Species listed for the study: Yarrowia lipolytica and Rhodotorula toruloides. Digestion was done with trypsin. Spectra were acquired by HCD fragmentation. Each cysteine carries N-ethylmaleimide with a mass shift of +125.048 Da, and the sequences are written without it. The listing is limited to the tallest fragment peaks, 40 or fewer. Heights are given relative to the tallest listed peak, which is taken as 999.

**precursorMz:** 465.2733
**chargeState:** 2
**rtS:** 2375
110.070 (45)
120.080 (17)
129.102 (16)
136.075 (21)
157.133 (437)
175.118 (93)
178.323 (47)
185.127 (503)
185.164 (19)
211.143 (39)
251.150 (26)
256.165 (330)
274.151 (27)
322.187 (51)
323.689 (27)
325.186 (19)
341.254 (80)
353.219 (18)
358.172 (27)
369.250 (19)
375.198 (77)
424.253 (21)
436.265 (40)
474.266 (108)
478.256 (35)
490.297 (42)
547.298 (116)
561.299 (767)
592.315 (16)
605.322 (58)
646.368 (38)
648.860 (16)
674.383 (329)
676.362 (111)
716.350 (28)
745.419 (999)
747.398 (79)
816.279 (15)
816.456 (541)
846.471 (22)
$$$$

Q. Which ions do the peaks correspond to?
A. 157.133 = a2 | 175.118 = y1 | 185.127 = b2 | 256.165 = b3 | 341.254 = a4 | 358.172 = y3-NH3 | 369.250 = b4 | 375.198 = y3 | 474.266 = y4 | 561.299 = y5 | 674.383 = y6 | 745.419 = y7 | 816.456 = y8

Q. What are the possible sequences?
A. IAAISVAER (confidence 0.99)
Apparently also in the isolation window: HIAPQVAADTITR, charge 3, m/z 464.92; its peaks: 251.150 = b2 | 322.187 = b3 | 490.297 = y4 | 547.298 = b5 | 605.322 = y5 | 646.368 = b6 | 676.362 = y6 | 747.398 = y7 | 846.471 = y8